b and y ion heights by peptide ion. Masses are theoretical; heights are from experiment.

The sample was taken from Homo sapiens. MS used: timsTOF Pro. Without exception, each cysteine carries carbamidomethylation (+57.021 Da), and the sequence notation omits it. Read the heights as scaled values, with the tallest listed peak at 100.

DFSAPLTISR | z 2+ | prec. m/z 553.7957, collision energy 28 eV
1. [263.103,9] b2
2. [350.135,13] b3
3. [375.235,20] y3
4. [421.172,14] b4
5. [476.283,17] y4
6. [518.225,12] b5
7. [589.367,19] y5
8. [686.420,100] y6
9. [757.457,8] y7
10. [844.489,17] y8

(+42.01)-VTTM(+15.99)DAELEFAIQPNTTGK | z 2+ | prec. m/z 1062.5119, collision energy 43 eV
1. [305.182,90] y3
2. [617.325,100] y6
3. [745.384,68] y7
4. [858.468,36] y8
5. [929.505,54] y9
6. [1076.573,21] y10
7. [1205.616,54] y11
8. [1318.700,52] y12
9. [1447.743,38] y13
10. [1518.780,33] y14
11. [1633.807,44] y15

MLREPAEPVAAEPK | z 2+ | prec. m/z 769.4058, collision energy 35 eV
1. [244.166,100] y2
2. [245.132,52] b2
3. [444.245,23] y4
4. [530.276,25] b4
5. [698.365,39] b6
6. [711.404,71] y7
7. [827.408,25] b7
8. [840.446,51] y8
9. [1094.566,61] b10
10. [1165.603,27] b11
11. [1294.646,61] b12

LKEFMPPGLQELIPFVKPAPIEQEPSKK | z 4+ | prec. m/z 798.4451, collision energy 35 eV
1. [371.229,60] b3
2. [450.736,84] b8++
3. [459.293,22] y4
4. [518.297,56] b4
5. [528.290,27] y9++
6. [571.307,55] b10++
7. [612.335,66] y11++
8. [635.829,67] b11++
9. [649.338,66] b5
10. [676.383,68] y12++
11. [692.371,75] b12++
12. [716.394,42] y6
13. [746.391,38] b6
14. [748.913,87] b13++
15. [845.436,18] y7
16. [847.977,70] y15++
17. [900.465,11] b8
18. [904.519,60] y16++
19. [920.508,11] b16++
20. [961.062,100] y17++
21. [1013.549,39] b9
22. [1025.583,50] y18++
23. [1055.573,60] y9
24. [1141.607,54] b10
25. [1174.665,11] y21++
26. [1223.191,41] y22++
27. [1223.663,57] y11
28. [1238.190,47] b22++
29. [1270.650,40] b11
30. [1351.758,70] y12
31. [1383.734,23] b12
32. [1496.818,10] b13

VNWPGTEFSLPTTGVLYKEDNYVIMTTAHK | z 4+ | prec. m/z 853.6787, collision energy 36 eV
1. [214.119,53] b2
2. [400.198,48] b3
3. [401.218,44] y7++
4. [497.251,10] b4
5. [557.304,68] y5
6. [688.345,49] y6
7. [801.429,42] y7
8. [856.919,100] y14++
9. [962.995,23] y16++
10. [991.506,38] y17++
11. [1042.030,67] y18++
12. [1141.080,53] y20++
13. [1177.603,30] y10
14. [1241.138,34] y22++
15. [1256.605,53] b22++
16. [1292.630,64] y11
17. [1314.672,10] y23++
18. [1506.755,45] y27++

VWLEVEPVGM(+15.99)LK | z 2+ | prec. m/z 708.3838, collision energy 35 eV
1. [286.155,79] b2
2. [407.232,32] y3
3. [464.254,62] y4
4. [528.282,68] b4
5. [660.375,96] y6
6. [756.393,56] b6
7. [789.417,29] y7
8. [888.486,94] y8
9. [1017.529,13] y9
10. [1130.613,100] y10

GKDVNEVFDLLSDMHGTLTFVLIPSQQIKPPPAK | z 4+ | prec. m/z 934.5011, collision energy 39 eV
1. [509.308,67] y5
2. [547.322,100] y10++
3. [595.848,35] y11++
4. [716.851,80] b13++
5. [889.441,54] b8
6. [1160.070,56] b21++
7. [1190.689,59] y11
8. [1230.636,70] b11
9. [1273.154,20] b23++
10. [1563.736,33] b14

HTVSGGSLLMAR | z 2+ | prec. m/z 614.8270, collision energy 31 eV
1. [490.281,82] y4
2. [690.397,100] y6
3. [747.418,82] y7
4. [804.440,34] y8
5. [891.472,49] y9
6. [990.540,93] y10
7. [1091.588,19] y11

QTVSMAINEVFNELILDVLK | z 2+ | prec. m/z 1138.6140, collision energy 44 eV
1. [359.265,27] y3
2. [416.214,48] b4
3. [474.292,75] y4
4. [547.254,70] b5
5. [587.376,59] y5
6. [618.292,58] b6
7. [700.460,11] y6
8. [731.376,86] b7
9. [845.419,13] b8
10. [942.587,24] y8
11. [974.461,58] b9
12. [1056.630,49] y9
13. [1073.530,100] b10
14. [1203.698,73] y10
15. [1220.598,37] b11
16. [1302.767,27] y11
17. [1334.641,48] b12
18. [1431.809,16] y12
19. [1545.852,36] y13
20. [1658.936,45] y14
21. [1689.852,12] b15

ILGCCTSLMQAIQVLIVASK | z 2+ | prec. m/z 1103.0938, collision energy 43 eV
1. [305.182,68] y3
2. [404.250,100] y4
3. [517.334,36] y5
4. [604.258,85] b5
5. [630.419,62] y6
6. [729.487,65] y7
7. [792.338,14] b7
8. [857.545,68] y8
9. [905.422,98] b8
10. [970.630,15] y9
11. [1041.667,59] y10
12. [1164.521,79] b10
13. [1169.725,70] y11
14. [1235.558,97] b11
15. [1300.766,44] y12
16. [1348.642,17] b12
17. [1413.850,55] y13
18. [1476.701,65] b13
19. [1688.853,38] b15